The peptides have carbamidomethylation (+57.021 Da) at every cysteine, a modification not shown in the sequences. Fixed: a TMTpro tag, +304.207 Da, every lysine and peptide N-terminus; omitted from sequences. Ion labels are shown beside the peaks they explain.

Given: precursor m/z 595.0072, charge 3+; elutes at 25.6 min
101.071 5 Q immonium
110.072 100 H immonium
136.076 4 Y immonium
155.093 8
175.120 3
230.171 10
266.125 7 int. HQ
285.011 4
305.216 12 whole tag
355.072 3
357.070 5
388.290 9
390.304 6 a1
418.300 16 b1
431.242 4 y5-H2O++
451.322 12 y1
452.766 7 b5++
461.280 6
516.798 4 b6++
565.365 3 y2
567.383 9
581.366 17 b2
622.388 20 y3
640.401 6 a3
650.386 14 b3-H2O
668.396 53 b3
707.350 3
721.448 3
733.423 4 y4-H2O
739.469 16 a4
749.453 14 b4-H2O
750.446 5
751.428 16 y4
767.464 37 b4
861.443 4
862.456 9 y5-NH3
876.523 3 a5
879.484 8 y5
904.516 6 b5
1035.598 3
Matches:
* LYSVHQEGNK 0.99
Modifications: only the fixed ones
Theoretical neutral mass: 1781.9921 Da
Share of listed intensity explained: 84%
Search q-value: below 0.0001
Neutral mass: 1782.000 Da
Residues whose order the peaks leave open: none

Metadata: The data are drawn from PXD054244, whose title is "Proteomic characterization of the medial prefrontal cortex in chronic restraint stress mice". Organism(s): Mus musculus. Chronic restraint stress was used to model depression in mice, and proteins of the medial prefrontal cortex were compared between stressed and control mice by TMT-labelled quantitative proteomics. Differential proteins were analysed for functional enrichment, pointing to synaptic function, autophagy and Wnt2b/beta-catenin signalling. The sample: material: medial prefrontal cortex. Digestion of the proteins employed trypsin. Acquired on Orbitrap Fusion Lumos.